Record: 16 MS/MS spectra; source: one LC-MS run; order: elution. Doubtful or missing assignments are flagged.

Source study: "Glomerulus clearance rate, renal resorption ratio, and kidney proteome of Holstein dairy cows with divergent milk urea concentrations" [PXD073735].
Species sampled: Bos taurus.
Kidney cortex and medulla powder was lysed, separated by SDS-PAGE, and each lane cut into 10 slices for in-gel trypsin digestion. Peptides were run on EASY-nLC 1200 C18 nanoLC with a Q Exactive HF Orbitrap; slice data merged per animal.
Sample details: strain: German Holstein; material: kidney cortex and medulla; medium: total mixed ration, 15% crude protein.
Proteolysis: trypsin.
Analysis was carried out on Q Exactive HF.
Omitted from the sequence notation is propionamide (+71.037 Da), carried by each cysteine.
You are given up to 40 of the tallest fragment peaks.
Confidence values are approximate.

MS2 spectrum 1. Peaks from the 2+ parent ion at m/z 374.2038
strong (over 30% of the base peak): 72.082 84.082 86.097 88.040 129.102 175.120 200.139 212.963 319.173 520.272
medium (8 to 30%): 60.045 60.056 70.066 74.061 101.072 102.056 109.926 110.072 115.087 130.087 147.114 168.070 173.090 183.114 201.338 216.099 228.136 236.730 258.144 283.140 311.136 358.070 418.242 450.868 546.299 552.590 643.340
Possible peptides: no reliable match

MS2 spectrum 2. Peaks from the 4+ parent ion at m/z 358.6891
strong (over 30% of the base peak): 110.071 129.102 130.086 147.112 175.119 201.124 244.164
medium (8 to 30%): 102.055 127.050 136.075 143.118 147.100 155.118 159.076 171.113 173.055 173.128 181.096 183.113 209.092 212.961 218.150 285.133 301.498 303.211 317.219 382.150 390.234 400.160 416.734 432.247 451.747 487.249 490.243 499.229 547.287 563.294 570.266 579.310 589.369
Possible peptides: no confident match

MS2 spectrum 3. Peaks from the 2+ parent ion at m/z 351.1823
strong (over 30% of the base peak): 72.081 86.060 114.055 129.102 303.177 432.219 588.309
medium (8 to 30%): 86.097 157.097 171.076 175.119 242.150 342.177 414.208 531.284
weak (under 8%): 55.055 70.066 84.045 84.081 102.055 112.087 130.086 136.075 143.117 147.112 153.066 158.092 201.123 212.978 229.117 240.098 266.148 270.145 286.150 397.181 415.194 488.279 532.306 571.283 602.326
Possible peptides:
* [Acetyl]-AGLDAGR, 0.45
Peak identities: [(86.060, "a(1)"), (86.097, "immonium L/I"), (112.087, "immonium R-NH3"), (114.055, "b(1)"), (153.066, "b(2)-H2O"), (158.092, "y(1)-NH3"), (171.076, "b(2)"), (175.119, "y(1)"), (201.123, "int(LD-CO)"), (229.117, "int(LD)"), (266.148, "y(5)(2+)"), (286.150, "y(3)-NH3"), (303.177, "y(3)"), (342.177, "prec-H2O(2+)"), (531.284, "y(5)"), (571.283, "y(6)-NH3"), (588.309, "y(6)")]

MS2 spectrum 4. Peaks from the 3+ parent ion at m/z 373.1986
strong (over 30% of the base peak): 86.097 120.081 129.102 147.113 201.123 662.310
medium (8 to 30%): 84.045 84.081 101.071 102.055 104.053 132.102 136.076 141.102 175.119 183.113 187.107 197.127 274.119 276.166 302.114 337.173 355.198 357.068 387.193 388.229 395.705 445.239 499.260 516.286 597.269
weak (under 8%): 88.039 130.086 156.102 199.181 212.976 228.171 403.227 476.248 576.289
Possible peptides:
* DIVKGEAETR, 0.90
Cleavages seen: 6 of 9
Organism: Bos taurus
Peak identities: [(84.045, "immonium E-H2O"), (84.081, "immonium K-NH3"), (86.097, "immonium L/I"), (88.039, "a(1)"), (102.055, "immonium E"), (175.119, "y(1)"), (201.123, "a(2)"), (276.166, "y(2)"), (395.705, "y(7)(2+)"), (445.239, "y(8)(2+)"), (476.248, "y(4)"), (662.310, "y(6)")]

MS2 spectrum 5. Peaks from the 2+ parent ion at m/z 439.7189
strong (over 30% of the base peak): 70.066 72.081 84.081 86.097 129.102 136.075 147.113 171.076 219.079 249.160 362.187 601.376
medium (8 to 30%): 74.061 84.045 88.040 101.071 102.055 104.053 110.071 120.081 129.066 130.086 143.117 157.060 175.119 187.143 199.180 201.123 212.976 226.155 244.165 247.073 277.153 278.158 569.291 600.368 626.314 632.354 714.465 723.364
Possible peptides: unassigned

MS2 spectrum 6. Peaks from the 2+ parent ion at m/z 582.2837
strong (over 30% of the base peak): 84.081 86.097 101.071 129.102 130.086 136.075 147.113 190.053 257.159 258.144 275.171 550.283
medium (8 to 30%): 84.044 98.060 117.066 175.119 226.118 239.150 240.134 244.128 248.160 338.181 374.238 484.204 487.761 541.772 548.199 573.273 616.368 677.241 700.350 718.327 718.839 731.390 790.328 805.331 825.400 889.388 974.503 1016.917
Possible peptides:
* [Acetyl]-M[Oxidation]ALSDVDVQK, 0.55
Peak identities: [(84.044, "immonium Q-NH3"), (84.081, "immonium K-NH3"), (86.097, "immonium L/I"), (101.071, "immonium Q"), (129.102, "y(1)-H2O"), (130.086, "y(1)-NH3"), (147.113, "y(1)"), (190.053, "b(1)"), (257.159, "y(2)-H2O"), (258.144, "y(2)-NH3"), (275.171, "y(2)"), (374.238, "y(3)"), (487.761, "y(9)(2+)"), (550.283, "prec-CH4SO(2+)"), (573.273, "prec-H2O(2+)"), (790.328, "b(7)"), (825.400, "b(8)-CH4SO"), (889.388, "b(8)")]

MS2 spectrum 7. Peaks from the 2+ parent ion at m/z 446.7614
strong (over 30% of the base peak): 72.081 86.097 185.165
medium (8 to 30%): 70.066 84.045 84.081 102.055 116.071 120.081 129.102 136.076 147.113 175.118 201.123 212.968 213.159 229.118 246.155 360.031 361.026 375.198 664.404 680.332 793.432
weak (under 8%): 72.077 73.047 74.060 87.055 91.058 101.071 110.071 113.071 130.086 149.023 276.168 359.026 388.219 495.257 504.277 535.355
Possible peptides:
* VEEFKLK, 0.75
Peak identities: [(72.081, "immonium V"), (84.045, "immonium E-H2O"), (84.081, "immonium K-NH3"), (86.097, "immonium L/I"), (102.055, "immonium E"), (120.081, "immonium F"), (129.102, "y(1)-H2O"), (130.086, "y(1)-NH3"), (147.113, "y(1)"), (201.123, "a(2)"), (229.118, "b(2)"), (276.168, "int(FK)"), (388.219, "y(6)-H2O(2+)"), (535.355, "y(4)"), (664.404, "y(5)"), (793.432, "y(6)")]

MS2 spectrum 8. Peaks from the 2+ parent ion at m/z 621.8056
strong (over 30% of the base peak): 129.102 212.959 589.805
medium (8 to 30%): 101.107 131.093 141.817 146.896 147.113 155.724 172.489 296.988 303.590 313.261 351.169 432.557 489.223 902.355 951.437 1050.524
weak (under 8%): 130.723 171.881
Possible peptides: no confident match

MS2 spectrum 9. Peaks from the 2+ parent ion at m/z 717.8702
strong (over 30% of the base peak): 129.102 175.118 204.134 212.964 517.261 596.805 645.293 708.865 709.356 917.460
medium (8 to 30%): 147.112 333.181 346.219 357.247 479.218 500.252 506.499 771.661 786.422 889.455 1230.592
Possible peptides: not identified

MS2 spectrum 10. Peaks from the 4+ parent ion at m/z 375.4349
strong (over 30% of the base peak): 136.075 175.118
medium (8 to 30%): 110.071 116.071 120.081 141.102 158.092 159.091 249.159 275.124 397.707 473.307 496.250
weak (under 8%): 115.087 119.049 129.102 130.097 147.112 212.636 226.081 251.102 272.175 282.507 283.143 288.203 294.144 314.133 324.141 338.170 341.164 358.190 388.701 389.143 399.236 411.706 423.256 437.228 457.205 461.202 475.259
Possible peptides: no peptide assigned

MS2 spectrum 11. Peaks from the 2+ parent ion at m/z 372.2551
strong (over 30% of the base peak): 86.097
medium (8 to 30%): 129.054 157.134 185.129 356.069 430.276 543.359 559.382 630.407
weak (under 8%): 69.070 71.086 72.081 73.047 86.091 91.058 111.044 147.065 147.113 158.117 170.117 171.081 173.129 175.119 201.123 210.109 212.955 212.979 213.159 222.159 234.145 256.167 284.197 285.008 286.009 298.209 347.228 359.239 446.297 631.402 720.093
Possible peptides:
* ALLVISK, 0.65
Peak identities: [(72.081, "immonium V"), (86.097, "immonium L/I"), (147.113, "y(1)"), (157.134, "a(2)"), (173.129, "int(IS-CO)"), (185.129, "b(2)"), (201.123, "int(IS)"), (213.159, "int(LV)"), (234.145, "y(2)"), (298.209, "b(3)"), (347.228, "y(3)"), (446.297, "y(4)"), (559.382, "y(5)")]

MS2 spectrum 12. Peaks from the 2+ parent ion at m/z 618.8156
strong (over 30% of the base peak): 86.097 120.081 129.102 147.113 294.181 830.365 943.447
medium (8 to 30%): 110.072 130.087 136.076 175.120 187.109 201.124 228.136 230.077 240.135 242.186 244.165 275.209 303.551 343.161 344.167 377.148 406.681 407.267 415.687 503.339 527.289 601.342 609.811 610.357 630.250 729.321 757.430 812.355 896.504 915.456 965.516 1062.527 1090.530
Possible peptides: unknown

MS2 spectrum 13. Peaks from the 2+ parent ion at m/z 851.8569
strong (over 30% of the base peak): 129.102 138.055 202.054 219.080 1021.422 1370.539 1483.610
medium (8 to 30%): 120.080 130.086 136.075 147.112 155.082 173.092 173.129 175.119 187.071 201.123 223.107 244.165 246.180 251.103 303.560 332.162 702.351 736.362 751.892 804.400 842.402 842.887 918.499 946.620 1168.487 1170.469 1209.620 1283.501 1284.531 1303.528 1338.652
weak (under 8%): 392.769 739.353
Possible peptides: no confident match

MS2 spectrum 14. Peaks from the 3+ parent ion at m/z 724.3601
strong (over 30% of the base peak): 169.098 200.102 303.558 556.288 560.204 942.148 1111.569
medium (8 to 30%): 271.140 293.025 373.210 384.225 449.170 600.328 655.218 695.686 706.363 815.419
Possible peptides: no peptide assigned

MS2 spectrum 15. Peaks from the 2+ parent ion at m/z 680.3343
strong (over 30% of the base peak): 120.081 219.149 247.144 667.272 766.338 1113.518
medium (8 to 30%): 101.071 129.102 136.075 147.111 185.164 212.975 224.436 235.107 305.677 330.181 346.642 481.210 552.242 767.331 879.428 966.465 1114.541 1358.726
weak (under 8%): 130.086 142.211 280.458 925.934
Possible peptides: no peptide assigned

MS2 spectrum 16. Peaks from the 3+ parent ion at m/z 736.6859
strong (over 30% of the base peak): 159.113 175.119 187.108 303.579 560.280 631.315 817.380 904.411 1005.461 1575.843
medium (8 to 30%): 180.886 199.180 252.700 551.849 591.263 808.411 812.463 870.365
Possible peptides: not identified